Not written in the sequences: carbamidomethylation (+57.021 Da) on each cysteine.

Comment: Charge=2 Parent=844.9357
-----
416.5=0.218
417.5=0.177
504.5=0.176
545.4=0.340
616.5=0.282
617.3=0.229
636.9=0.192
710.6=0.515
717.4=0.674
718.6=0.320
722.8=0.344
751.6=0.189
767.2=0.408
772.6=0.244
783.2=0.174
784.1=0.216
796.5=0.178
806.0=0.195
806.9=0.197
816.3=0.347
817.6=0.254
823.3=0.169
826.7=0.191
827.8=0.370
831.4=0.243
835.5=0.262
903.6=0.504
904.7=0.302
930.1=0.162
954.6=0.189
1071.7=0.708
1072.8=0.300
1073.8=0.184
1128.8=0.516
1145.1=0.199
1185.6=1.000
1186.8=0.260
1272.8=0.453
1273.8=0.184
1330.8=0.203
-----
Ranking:
* GVIFSGGPASVTAEGSPR | 0.99
Modifications: none
Theoretical neutral mass: 1687.8529 Da
Backbone bonds with an ion: 12 of 17
Precursor neutral mass: 1687.857 Da
Order not fixed by the main ion series: G1-V2, P8-A9, S10-V11, S16-R18
Ions assigned:
-----
416.5=0.218 = y4
417.5=0.177 = ?
504.5=0.176 = b5
545.4=0.340 = y5
616.5=0.282 = y6
617.3=0.229 = ?
636.9=0.192 = ?
710.6=0.515 = y15²⁺
717.4=0.674 = y7
718.6=0.320 = ?
722.8=0.344 = ?
751.6=0.189 = ?
767.2=0.408 = y16²⁺
772.6=0.244 = ?
783.2=0.174 = ?
784.1=0.216 = ?
796.5=0.178 = ?
806.0=0.195 = ?
806.9=0.197 = ?
816.3=0.347 = ?
817.6=0.254 = ?
823.3=0.169 = ?
826.7=0.191 = ?
827.8=0.370 = ?
831.4=0.243 = ?
835.5=0.262 = ?
903.6=0.504 = y9
904.7=0.302 = y9 iso1
930.1=0.162 = ?
954.6=0.189 = b11-H2O
1071.7=0.708 = y11
1072.8=0.300 = y11 iso1
1073.8=0.184 = ?
1128.8=0.516 = y12
1145.1=0.199 = ?
1185.6=1.000 = y13
1186.8=0.260 = y13 iso1
1272.8=0.453 = y14
1273.8=0.184 = b14
1330.8=0.203 = b15
-----

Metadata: The protein sample was treated with trypsin for digestion. Instrument of acquisition: LTQ Orbitrap Elite. MS2 resolution: low (0.5 m/z tolerance).